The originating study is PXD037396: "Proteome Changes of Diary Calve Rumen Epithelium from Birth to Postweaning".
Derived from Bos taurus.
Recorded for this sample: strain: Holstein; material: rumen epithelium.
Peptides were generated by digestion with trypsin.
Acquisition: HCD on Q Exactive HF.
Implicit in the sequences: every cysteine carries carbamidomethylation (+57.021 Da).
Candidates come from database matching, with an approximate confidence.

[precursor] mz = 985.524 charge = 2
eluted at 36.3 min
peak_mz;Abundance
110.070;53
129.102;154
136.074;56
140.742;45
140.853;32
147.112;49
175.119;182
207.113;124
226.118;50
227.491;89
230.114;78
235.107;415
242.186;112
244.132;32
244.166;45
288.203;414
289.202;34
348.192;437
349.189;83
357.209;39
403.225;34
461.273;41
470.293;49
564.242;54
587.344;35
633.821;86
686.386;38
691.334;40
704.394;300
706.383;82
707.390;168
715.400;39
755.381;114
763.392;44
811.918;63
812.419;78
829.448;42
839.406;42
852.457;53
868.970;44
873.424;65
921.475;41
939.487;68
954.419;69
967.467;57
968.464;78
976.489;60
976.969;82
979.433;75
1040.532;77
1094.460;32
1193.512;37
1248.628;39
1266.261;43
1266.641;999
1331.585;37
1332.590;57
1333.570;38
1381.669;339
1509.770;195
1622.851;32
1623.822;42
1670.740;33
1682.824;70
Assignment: SFLLKDPETSHQLADLR (confidence 0.99)
Mods: none
Elemental formula: C87H140N24O28
Calculated mass: 1969.0269 Da
Share of listed intensity explained: 69%
Bond coverage: 13 of 16
Order not fixed by the main ion series: S1-F2, P7-E8, L13-A14
Annotation: 110.070: H immonium, 175.119: y1, 207.113: a2, 235.107: b2, 242.186: internal LK, 288.203: y2, 348.192: b3, 357.209: internal LKD, 403.225: y3, 461.273: b4, 470.293: internal LLKD, 587.344: y5, 633.821: y11²⁺, 686.386: b6-H2O, 691.334: y12²⁺, 704.394: b6, 715.400: y6, 755.381: y13²⁺, 811.918: y14²⁺, 812.419: y14²⁺ M+1, 852.457: y7, 921.475: y8-H2O, 939.487: y8, 1040.532: y9, 1248.628: y11-H2O, 1266.641: y11, 1381.669: y12, 1509.770: y13, 1622.851: y14, 1682.824: b15